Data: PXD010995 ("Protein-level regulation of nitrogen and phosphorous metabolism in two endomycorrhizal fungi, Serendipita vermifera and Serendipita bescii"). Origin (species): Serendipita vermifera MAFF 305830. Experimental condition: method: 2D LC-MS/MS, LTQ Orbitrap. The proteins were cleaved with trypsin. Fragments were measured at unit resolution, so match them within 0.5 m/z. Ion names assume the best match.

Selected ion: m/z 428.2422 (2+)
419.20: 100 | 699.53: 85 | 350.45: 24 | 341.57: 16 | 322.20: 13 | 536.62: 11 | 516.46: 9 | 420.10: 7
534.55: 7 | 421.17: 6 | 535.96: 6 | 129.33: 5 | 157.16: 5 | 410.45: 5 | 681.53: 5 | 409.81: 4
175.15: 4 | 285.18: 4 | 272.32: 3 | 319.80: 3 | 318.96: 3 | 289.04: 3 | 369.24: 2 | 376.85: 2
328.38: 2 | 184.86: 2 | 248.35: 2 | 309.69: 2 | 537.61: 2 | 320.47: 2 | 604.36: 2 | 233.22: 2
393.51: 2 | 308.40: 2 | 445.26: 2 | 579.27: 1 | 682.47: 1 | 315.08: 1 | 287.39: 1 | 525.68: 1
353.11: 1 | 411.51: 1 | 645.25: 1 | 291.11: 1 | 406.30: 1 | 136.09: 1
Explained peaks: y1 175.15; y2 322.20; y4 536.62; y5 699.53; y5++ 350.45; b5-H2O 516.46; a2 129.33; precursor-H2O++ 419.20; y4 M+1 537.61
Proposed peptide: GVYTIFR
How sure: very likely, 95%
Mods: none
Mass error: +5.6 ppm
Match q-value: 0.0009
Protein: Peptidase A1 domain-containing protein (M408DRAFT_73127, A0A0C2XAH9)
Residues: 358-364
Species: Serendipita vermifera
Measured neutral mass: 854.470 Da